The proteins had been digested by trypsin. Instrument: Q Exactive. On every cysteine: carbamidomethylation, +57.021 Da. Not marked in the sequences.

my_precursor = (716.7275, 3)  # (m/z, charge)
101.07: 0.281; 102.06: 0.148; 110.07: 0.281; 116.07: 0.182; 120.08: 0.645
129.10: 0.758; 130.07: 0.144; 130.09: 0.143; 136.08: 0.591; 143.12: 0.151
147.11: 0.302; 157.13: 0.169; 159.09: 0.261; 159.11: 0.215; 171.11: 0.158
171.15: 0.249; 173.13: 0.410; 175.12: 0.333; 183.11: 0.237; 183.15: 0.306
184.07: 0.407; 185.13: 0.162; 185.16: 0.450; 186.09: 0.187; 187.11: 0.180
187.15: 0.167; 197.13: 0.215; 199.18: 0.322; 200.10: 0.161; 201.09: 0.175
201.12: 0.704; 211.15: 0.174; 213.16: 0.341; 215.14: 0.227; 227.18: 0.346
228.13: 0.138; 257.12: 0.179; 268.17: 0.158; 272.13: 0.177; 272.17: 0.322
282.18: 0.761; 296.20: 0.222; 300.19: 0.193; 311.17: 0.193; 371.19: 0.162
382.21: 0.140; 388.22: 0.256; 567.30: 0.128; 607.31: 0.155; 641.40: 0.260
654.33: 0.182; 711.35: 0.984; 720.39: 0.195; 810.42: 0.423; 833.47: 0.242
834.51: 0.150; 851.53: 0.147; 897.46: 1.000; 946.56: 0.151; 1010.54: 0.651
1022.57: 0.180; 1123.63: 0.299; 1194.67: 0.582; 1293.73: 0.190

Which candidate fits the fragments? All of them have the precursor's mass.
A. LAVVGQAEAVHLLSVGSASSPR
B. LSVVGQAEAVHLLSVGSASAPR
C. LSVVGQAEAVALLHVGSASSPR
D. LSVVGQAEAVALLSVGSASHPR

Option D. Matched ions (b and y): 3 for A, 6 for B, 9 for C and 13 for D.

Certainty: 0.99
Peak labels: y1 = 175.12, y2 = 272.17, y5 = 567.30, y6 = 654.33, y7 = 711.35, y8 = 810.42, y9 = 897.46, y10 = 1010.54, y11 = 1123.63, y12 = 1194.67, y13 = 1293.73, b2 = 201.12, b3 = 300.19, b2-H2O = 183.11, b3-H2O = 282.18, a2 = 173.13, internal-AV-CO = 143.12, internal-AL-CO = 157.13, internal-SV-CO = 159.11, internal-AV = 171.11, internal-AL = 185.13, internal-GQ = 186.09, internal-SV = 187.11, internal-LL-CO = 199.18, internal-QA = 200.10, internal-AE = 201.09, internal-LL = 227.18, internal-GQA = 257.12, internal-AEA = 272.13, internal-AEAV = 371.19, Imm-Q = 101.07, Imm-E = 102.06, Imm-H = 110.07